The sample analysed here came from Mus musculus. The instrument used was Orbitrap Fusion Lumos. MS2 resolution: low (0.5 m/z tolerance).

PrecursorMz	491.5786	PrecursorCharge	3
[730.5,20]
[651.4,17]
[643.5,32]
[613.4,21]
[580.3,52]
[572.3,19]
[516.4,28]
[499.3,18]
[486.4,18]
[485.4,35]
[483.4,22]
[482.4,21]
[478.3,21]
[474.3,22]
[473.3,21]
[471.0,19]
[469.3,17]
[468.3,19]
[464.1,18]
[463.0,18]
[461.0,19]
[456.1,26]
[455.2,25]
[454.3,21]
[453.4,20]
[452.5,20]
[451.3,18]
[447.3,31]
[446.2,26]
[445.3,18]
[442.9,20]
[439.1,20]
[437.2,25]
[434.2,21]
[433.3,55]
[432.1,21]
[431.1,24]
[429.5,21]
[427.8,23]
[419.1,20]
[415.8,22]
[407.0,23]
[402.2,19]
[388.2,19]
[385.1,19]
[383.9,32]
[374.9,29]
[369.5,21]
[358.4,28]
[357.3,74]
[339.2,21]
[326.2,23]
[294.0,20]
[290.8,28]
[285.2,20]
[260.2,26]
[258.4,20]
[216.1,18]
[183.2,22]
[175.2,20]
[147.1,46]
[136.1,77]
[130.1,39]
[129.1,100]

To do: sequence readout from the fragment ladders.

The 3+ precursor at m/z 491.5786 corresponds to a neutral mass of 1471.714 Da.

y series read C-terminus first; origin at water plus a proton (19.018):
y1 147.1: +128.1 = K/Q
y2 260.2: +113.1 = L/I
y3 357.3: +97.1 = P
y4 485.4: +128.1 = K/Q
y5 572.3: +86.9 = S
y6 643.5: +71.2 = A
y7 730.5: +87.0 = S
Beyond the last y ion, up to the whole peptide (MH+): 742.2 = a stretch that the mass alone does not identify

b series, read from the N-terminus, beginning at a proton (1.007):
b 433.3: +432.3 = a stretch that the mass alone does not identify
b 580.3: +147.0 = perhaps F, or M(+15.99)

From b 580.3, y 730.5 and the neutral mass: 162.9 = Y

From these steps alone: {432.3}{147.0}YSAS(K/Q)PL(K/Q). Each L may be isoleucine.

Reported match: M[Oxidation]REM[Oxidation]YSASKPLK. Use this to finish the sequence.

- M[Oxidation]RE: calculated 432.179, observed 432.3
- M[Oxidation]: calculated 147.035, observed 147.0
The peptide's calculated mass is 1471.716 Da.

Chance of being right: 0.99
Ion assignments: y1-18 (129.1), imm(Y) (136.1), y1 (147.1), y2 (260.2), b4^2 (290.8), y3 (357.3), b6^2 (415.8), b3 (433.3), b3+i (434.2), y8^2 (447.3), b7^2 (451.3), y4-17 (468.3), y4 (485.4), y5 (572.3), b4 (580.3), y6 (643.5), y7 (730.5)